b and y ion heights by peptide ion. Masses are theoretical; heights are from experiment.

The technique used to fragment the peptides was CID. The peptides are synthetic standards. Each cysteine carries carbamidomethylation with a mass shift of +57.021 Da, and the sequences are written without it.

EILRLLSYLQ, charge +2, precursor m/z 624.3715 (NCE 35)
* 243.1339 -> 0.04 b2
* 260.1605 -> 0.34 y2
* 423.2238 -> 0.22 y3
* 494.7949 -> 0.13 b8(2+)
* 503.3082 -> 0.02 y8(2+)
* 510.2558 -> 0.75 y4
* 512.3191 -> 0.09 b4
* 551.3370 -> 0.41 b9(2+)
* 559.8502 -> 0.05 y9(2+)
* 736.4240 -> 0.05 y6
* 738.4872 -> 1.00 b6
* 825.5193 -> 0.33 b7
* 892.5251 -> 0.04 y7
* 988.5826 -> 0.75 b8
* 1005.6091 -> 0.06 y8
* 1101.6666 -> 0.90 b9

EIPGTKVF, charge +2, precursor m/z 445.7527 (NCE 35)
* 166.0863 -> 0.08 y1
* 243.1339 -> 0.22 b2
* 265.1547 -> 0.02 y2
* 324.6894 -> 1.00 y6(2+)
* 393.2496 -> 0.06 y3
* 551.3188 -> 0.01 y5
* 648.3715 -> 0.62 y6
* 725.4192 -> 0.04 b7

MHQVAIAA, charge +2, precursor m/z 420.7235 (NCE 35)
* 161.0921 -> 0.26 y2
* 269.1067 -> 0.01 b2
* 274.1761 -> 0.05 y3
* 340.6811 -> 0.07 b6(2+)
* 345.2133 -> 0.03 y4
* 355.2032 -> 0.03 y7(2+)
* 376.1996 -> 1.00 b7(2+)
* 397.1653 -> 0.16 b3
* 496.2337 -> 0.06 b4
* 567.2708 -> 0.08 b5
* 572.3402 -> 0.01 y6
* 680.3549 -> 0.67 b6
* 709.3992 -> 0.03 y7
* 751.3920 -> 0.11 b7

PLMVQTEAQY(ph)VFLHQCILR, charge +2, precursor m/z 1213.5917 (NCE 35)
* 441.2530 -> 0.01 b4
* 561.3177 -> 0.05 y4
* 569.3116 -> 0.02 b5
* 670.3593 -> 0.01 b6
* 689.3763 -> 0.08 y5
* 799.4019 -> 0.03 b7
* 826.4352 -> 0.25 y6
* 869.4072 -> 0.02 b14(2+)
* 870.4390 -> 0.02 b8
* 878.9156 -> 0.01 y13(2+)
* 929.4395 -> 0.02 y14(2+)
* 933.4364 -> 0.01 b15(2+)
* 939.5193 -> 0.11 y7
* 993.4688 -> 0.02 y15(2+)
* 998.4976 -> 0.05 b9
* 1013.4518 -> 0.02 b16(2+)
* 1043.0031 -> 0.03 y16(2+)
* 1069.9938 -> 0.01 b17(2+)
* 1086.5876 -> 0.19 y8
* 1108.5232 -> 0.11 y17(2+)
* 1126.5358 -> 0.02 b18(2+)
* 1165.0653 -> 1.00 y18(2+)
* 1185.6561 -> 0.12 y9
* 1241.5272 -> 0.04 b10
* 1340.5956 -> 0.06 b11
* 1428.6858 -> 0.08 y10
* 1487.6641 -> 0.04 b12
* 1556.7444 -> 0.02 y11
* 1600.7480 -> 0.05 b13
* 1627.7815 -> 0.09 y12
* 1737.8070 -> 0.06 b14
* 1756.8241 -> 0.03 y13
* 1857.8717 -> 0.05 y14

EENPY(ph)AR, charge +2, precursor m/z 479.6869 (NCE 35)
* 175.1190 -> 0.10 y1
* 246.1561 -> 0.02 y2
* 259.0925 -> 0.04 b2
* 293.6229 -> 0.24 y4(2+)
* 350.6443 -> 0.16 y5(2+)
* 373.1354 -> 0.06 b3
* 415.1656 -> 0.02 y6(2+)
* 470.1881 -> 1.00 b4
* 489.1857 -> 0.02 y3
* 586.2385 -> 0.57 y4
* 700.2814 -> 0.06 y5
* 784.2549 -> 0.06 b6
* 829.3240 -> 0.03 y6

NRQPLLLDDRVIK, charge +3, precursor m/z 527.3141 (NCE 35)
* 248.6350 -> 0.07 b4(2+)
* 258.1868 -> 0.14 y4(2+)
* 260.1969 -> 0.03 y2
* 271.1513 -> 0.02 b2
* 305.1770 -> 0.06 b5(2+)
* 315.7003 -> 0.29 y5(2+)
* 359.2653 -> 0.01 y3
* 361.7190 -> 0.11 b6(2+)
* 373.2138 -> 0.04 y6(2+)
* 399.2099 -> 0.25 b3
* 418.2610 -> 0.05 b7(2+)
* 429.7558 -> 0.16 y7(2+)
* 486.2979 -> 0.08 y8(2+)
* 496.2627 -> 0.08 b4
* 515.3664 -> 0.08 y4
* 591.3663 -> 0.04 y10(2+)
* 609.3467 -> 0.25 b5
* 611.3386 -> 0.15 b10(2+)
* 630.3933 -> 0.08 y5
* 655.3956 -> 0.02 y11(2+)
* 660.8727 -> 0.41 b11(2+)
* 717.4148 -> 1.00 b12(2+)
* 722.4308 -> 0.24 b6
* 733.4461 -> 0.06 y12(2+)
* 745.4203 -> 0.27 y6
* 835.5148 -> 0.01 b7
* 858.5043 -> 0.21 y7
* 950.5418 -> 0.15 b8
* 971.5884 -> 0.09 y8
* 1065.5687 -> 0.06 b9

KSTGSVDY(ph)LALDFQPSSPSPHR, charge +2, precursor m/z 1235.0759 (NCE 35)
* 409.2306 -> 0.04 y3
* 496.2627 -> 0.01 y4
* 560.3038 -> 0.02 b6
* 593.3154 -> 0.13 y5
* 675.3308 -> 0.13 b7
* 680.3475 -> 0.08 y6
* 719.8573 -> 0.01 y13(2+)
* 767.3795 -> 0.03 y7
* 864.4323 -> 1.00 y8
* 897.9142 -> 0.02 y15(2+)
* 918.3605 -> 0.04 b8
* 987.4482 -> 0.02 b18(2+)
* 992.4908 -> 0.17 y9
* 1031.4445 -> 0.08 b9
* 1048.4779 -> 0.03 y18(2+)
* 1076.9886 -> 0.04 y19(2+)
* 1079.4906 -> 0.02 b20(2+)
* 1102.4817 -> 0.07 b10
* 1127.5125 -> 0.07 y20(2+)
* 1139.5592 -> 0.82 y10
* 1148.0201 -> 0.02 b21(2+)
* 1171.0284 -> 0.20 y21(2+)
* 1215.5657 -> 0.13 b11
* 1254.5862 -> 0.35 y11
* 1330.5927 -> 0.39 b12
* 1367.6703 -> 0.19 y12
* 1438.7074 -> 0.18 y13
* 1477.6610 -> 0.10 b13
* 1551.7914 -> 0.08 y14
* 1605.7196 -> 0.29 b14
* 1789.8044 -> 0.01 b16
* 1794.8210 -> 0.16 y15
* 1876.8364 -> 0.02 b17
* 1909.8480 -> 0.04 y16

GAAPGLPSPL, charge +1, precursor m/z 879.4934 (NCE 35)
* 413.2395 -> 0.22 y4
* 467.2613 -> 0.11 b6
* 526.3235 -> 0.02 y5
* 651.3461 -> 0.12 b8
* 680.3978 -> 1.00 y7
* 748.3988 -> 0.07 b9
* 751.4349 -> 0.14 y8

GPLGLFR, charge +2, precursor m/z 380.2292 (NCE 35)
* 155.0815 -> 0.27 b2
* 175.1190 -> 0.04 y1
* 268.1656 -> 0.26 b3
* 303.1921 -> 0.13 y5(2+)
* 322.1874 -> 0.17 y2
* 325.1870 -> 0.06 b4
* 351.7185 -> 0.19 y6(2+)
* 435.2714 -> 0.16 y3
* 438.2711 -> 0.11 b5
* 492.2929 -> 1.00 y4
* 585.3395 -> 0.03 b6
* 605.3770 -> 0.41 y5

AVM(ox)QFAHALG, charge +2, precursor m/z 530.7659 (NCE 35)
* 189.1234 -> 0.01 y2
* 260.1605 -> 0.02 y3
* 318.1482 -> 0.04 b3
* 372.1954 -> 0.02 y7(2+)
* 397.2194 -> 0.06 y4
* 401.1892 -> 0.02 b7(2+)
* 436.7078 -> 0.17 b8(2+)
* 446.2068 -> 0.29 b4
* 468.2565 -> 0.06 y5
* 493.2498 -> 1.00 b9(2+)
* 495.2473 -> 0.06 y9(2+)
* 593.2752 -> 0.03 b5
* 615.3250 -> 0.03 y6
* 664.3123 -> 0.04 b6
* 743.3835 -> 0.05 y7
* 801.3712 -> 0.03 b7
* 872.4083 -> 0.11 b8
* 890.4189 -> 0.06 y8

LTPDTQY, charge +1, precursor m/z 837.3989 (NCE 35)
* 411.1874 -> 0.02 y3
* 528.2664 -> 0.02 b5
* 623.2672 -> 1.00 y5
* 656.3250 -> 0.13 b6
* 724.3148 -> 0.01 y6

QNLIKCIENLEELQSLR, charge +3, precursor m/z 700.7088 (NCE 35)
* 243.1088 -> 0.08 b2
* 288.2030 -> 0.12 y2
* 299.1896 -> 0.02 b5(2+)
* 308.6925 -> 0.02 y5(2+)
* 356.1928 -> 0.07 b3
* 373.2138 -> 0.06 y6(2+)
* 375.2350 -> 0.52 y3
* 379.2049 -> 0.02 b6(2+)
* 435.7469 -> 0.04 b7(2+)
* 437.7351 -> 0.03 y7(2+)
* 469.2769 -> 0.06 b4
* 494.2771 -> 0.08 y8(2+)
* 500.2682 -> 0.07 b8(2+)
* 503.2936 -> 0.67 y4
* 551.2986 -> 0.08 y9(2+)
* 557.2897 -> 0.06 b9(2+)
* 597.3719 -> 0.21 b5
* 613.8317 -> 0.17 b10(2+)
* 616.3777 -> 0.59 y5
* 672.3619 -> 0.19 y11(2+)
* 678.3530 -> 0.16 b11(2+)
* 742.8743 -> 0.13 b12(2+)
* 745.4203 -> 0.67 y6
* 752.3772 -> 0.14 y12(2+)
* 757.4025 -> 0.07 b6
* 799.4163 -> 0.19 b13(2+)
* 816.4247 -> 0.07 y13(2+)
* 863.4456 -> 0.18 b14(2+)
* 870.4866 -> 0.07 b7
* 874.4629 -> 1.00 y7
* 906.9617 -> 0.07 b15(2+)
* 929.5088 -> 0.04 y15(2+)
* 963.5037 -> 0.07 b16(2+)
* 986.5302 -> 0.11 y16(2+)
* 987.5469 -> 0.14 y8
* 999.5292 -> 0.06 b8
* 1101.5898 -> 0.10 y9
* 1113.5721 -> 0.04 b9
* 1226.6561 -> 0.02 b10
* 1230.6324 -> 0.02 y10